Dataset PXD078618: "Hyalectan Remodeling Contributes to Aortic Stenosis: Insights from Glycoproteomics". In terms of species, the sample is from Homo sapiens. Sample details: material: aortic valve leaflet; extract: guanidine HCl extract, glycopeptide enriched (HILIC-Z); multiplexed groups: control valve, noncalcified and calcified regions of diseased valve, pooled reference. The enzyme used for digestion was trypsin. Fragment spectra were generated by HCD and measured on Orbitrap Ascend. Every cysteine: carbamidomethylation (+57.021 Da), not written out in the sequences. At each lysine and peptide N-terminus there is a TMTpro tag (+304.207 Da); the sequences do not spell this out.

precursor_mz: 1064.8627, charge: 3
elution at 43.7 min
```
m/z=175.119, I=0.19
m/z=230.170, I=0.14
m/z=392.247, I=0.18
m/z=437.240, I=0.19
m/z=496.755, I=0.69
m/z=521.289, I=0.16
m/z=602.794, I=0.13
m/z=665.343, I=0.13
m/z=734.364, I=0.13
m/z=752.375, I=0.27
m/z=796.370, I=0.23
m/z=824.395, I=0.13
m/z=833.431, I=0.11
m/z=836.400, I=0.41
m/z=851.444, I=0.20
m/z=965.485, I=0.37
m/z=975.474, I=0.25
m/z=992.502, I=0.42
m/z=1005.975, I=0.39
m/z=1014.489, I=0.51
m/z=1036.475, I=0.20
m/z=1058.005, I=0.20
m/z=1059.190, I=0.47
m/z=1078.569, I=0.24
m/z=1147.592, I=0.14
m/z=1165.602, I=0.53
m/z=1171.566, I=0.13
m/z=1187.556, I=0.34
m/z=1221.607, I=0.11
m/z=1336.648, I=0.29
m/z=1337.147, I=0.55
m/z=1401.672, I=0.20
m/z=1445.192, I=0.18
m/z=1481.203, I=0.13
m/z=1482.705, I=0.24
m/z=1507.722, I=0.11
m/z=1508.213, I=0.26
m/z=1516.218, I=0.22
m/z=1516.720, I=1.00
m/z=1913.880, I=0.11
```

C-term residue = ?
Arginine, written R.

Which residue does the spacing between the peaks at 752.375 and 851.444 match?
Delta = 99.069; match: valine (V) (residue mass 99.068).

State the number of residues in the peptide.
Length: 26 residues.

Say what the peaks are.
175.119	y(1)
836.400	y(7)
992.502	y(8)
496.755	y(8)++
602.794	y(10)++
796.370	y(13)++
1014.489	y(17)++
1058.005	y(18)++
1171.566	y(20)++
1336.648	y(24)++
392.247	b(1)
521.289	b(2)
665.343	b(4)
752.375	b(5)
851.444	b(6)
965.485	b(7)
1078.569	b(8)
1165.602	b(9)
975.474	y(8)-NH3
1187.556	y(10)-NH3
1913.880	y(16)-NH3
1005.975	y(17)-NH3++
734.364	b(5)-H2O
833.431	b(6)-H2O
1147.592	b(9)-H2O
1059.190	p-NH3+++
437.240	internal-PPLE
1337.147	y(24)++ isotope

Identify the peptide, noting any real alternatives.
SEGSSVNLSPPLEQCVPDRGQQYQGR
Match confidence: 0.99

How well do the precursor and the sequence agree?
Compared with the calculated m/z (1064.8603), the error amounts to +2.3 ppm.

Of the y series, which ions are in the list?
y1, y7, y8, y10, y13, y17, y18, y20 and y24.